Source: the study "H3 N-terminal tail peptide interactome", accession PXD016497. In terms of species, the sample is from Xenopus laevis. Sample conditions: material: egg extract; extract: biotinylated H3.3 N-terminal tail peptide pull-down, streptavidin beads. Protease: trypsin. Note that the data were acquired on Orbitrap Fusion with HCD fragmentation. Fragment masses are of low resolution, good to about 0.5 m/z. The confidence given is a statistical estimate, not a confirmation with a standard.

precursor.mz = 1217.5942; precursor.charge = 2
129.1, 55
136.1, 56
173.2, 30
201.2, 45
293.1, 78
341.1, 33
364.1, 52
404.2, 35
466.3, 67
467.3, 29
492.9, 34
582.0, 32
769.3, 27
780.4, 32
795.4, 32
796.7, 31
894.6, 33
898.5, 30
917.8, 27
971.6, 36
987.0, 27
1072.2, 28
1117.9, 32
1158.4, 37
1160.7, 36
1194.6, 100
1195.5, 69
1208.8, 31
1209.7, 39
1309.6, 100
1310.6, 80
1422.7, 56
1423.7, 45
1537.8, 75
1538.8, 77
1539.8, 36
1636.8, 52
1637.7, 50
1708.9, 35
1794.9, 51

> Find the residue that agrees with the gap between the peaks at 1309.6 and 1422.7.
The residue matching the gap of 113.1 is leucine or isoleucine (L/I), residue mass 113.1.

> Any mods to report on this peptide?
No modifications to list.

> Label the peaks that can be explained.
466.3 -> y3 +KYR | 795.4 -> y6 +SLE | 894.6 -> y7 +V | 1194.6 -> y10 +GNE | 1309.6 -> y11 +D | 1422.7 -> y12 +I | 1537.8 -> y13 +D | 769.3 -> y13^2 | 1636.8 -> y14 +V | 1794.9 -> y16 +SA | 971.6 -> y17^2 +F | 201.2 -> b2 +SI | 364.1 -> b3 +Y | 780.4 -> b7-H2O | 173.2 -> a2 | 1208.8 -> prec-H2O^2 | 136.1 -> immonium Y | 467.3 -> y3+i | 1195.5 -> y10+i | 1310.6 -> y11+i | 1423.7 -> y12+i | 1538.8 -> y13+i | 1637.7 -> y14+i

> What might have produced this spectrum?
- SIYEFSAVDIDGNEVSLEKYR - very strong, 99%

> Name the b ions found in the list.
b2 and b3.

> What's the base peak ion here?
For m/z 1309.6, the assignment is y11: the last 11 residues (DGNEVSLEKYR), charge 1+.

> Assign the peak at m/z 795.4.
m/z 795.4 is identified as y6, representing the last 6 residues (SLEKYR), charge 1+.